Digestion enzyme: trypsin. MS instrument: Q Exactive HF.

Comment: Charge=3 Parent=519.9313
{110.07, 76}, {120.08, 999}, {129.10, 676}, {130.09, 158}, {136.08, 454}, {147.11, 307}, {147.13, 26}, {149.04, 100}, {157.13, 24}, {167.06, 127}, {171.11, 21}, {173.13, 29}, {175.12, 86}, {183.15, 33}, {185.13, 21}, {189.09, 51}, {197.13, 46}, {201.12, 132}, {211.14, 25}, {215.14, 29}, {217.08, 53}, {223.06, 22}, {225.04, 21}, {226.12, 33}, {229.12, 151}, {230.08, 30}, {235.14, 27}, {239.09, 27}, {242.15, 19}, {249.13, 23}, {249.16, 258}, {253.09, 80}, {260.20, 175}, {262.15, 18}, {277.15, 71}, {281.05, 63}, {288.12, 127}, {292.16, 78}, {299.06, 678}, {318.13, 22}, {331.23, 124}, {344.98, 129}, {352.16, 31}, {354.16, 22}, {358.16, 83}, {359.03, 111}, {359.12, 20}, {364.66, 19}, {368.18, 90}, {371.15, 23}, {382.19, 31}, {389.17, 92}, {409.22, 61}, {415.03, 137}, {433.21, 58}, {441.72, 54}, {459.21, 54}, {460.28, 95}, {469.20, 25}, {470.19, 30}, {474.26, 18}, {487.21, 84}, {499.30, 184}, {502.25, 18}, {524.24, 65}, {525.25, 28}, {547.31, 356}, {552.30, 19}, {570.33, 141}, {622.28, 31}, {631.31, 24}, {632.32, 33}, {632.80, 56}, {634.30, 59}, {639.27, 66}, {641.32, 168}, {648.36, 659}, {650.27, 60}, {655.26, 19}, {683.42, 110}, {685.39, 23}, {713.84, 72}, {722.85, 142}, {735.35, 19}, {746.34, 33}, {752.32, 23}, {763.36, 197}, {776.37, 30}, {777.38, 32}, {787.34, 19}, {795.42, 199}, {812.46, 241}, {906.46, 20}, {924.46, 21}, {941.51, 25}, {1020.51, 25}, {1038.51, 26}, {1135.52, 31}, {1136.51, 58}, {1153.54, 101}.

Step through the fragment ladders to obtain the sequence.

With a charge of 3+, the precursor at m/z 519.9313 amounts to 1556.772 Da as a neutral molecule.

y series, read from the C-terminus, beginning at water plus a proton (19.018):
y1 147.11: +128.09 = K
y2 260.20: +113.09 = L/I
y3 331.23: +71.03 = A
y4 460.28: +129.05 = E
y5 547.31: +87.03 = S
y6 648.36: +101.05 = T
y7 795.42: +147.06 = F
y8 924.46: +129.04 = E
y9 1038.51: +114.05 = N
y10 1153.54: +115.03 = D
MH+ - last y ion: 404.24 = residues not identified by this step

b ladder, read from the N-terminal end, beginning with a proton (1.007):
b2 277.15: +276.14 = a mass that would fit L/I + Y
b(n) 763.36: +486.21 = residues not identified by this step

Across the two ladders, b 277.15 to the complement of y 1153.54: 128.10 = K

Result: (276.14 Da)KDNEFTSEALK, incomplete where a mass is shown. Any L could be I.

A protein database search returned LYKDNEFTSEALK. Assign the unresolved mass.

The gap of 276.14 is LY, calculated 276.147.
The peptide's calculated mass is 1556.772 Da.

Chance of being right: 99%
Peak labels: 147.11 is y1+ +K, 260.20 is y2+ +L, 331.23 is y3+ +A, 460.28 is y4+ +E, 547.31 is y5+ +S, 648.36 is y6+ +T, 795.42 is y7+ +F, 924.46 is y8+ +E, 1038.51 is y9+ +N, 1153.54 is y10+ +D, 641.32 is y11++ +K, 722.85 is y12++ +Y, 277.15 is b2+ +LY, 763.36 is b6+, 382.19 is b6++, 129.10 is y1-H2O+, 130.09 is y1-NH3+, 906.46 is y8-H2O+, 1020.51 is y9-H2O+, 1135.52 is y10-H2O+, 1136.51 is y10-NH3+, 632.32 is y11-H2O++, 632.80 is y11-NH3++, 713.84 is y12-H2O++, 746.34 is b6-NH3+, 249.16 is a2+, 157.13 is internal AL-CO, 185.13 is internal AL, 189.09 is internal TS, 217.08 is internal SE, 230.08 is internal DN, 288.12 is internal SEA, 292.16 is internal YK, 318.13 is internal TSE, 359.12 is internal DNE, 389.17 is internal TSEA, 487.21 is internal KDNE, 120.08 is F immonium, 136.08 is Y immonium
Likely interfering peptide: VEELAPNLR/2 at m/z 520.79, with 175.12 is y1+, 229.12 is b2+, 358.16 is b3+, 499.30 is y4+, 570.33 is y5+, 683.42 is y6+, 812.46 is y7+, 941.51 is y8+